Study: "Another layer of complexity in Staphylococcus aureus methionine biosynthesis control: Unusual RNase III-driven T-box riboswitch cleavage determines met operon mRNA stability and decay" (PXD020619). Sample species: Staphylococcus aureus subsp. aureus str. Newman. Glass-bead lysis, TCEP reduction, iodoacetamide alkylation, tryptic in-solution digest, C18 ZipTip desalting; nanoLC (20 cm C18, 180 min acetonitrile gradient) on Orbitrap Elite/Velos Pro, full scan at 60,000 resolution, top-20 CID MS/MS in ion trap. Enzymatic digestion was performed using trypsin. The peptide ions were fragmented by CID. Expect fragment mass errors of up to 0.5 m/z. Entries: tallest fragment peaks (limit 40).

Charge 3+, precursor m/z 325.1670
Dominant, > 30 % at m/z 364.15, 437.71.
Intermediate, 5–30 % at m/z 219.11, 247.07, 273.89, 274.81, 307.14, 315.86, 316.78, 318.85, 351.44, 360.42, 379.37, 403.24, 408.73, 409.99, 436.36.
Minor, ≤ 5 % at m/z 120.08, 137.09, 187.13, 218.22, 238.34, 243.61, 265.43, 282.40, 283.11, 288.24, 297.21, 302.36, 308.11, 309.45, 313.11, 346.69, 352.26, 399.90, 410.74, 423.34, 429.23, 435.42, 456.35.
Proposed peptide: VFYQHNR(+10) (0.80); else other (0.20)
Measured neutral mass: 972.479 Da
Peak annotations: 364.15 [y5^2] | 437.71 [y6^2] | 247.07 [b2] | 219.11 [a2] | 120.08 [imm F]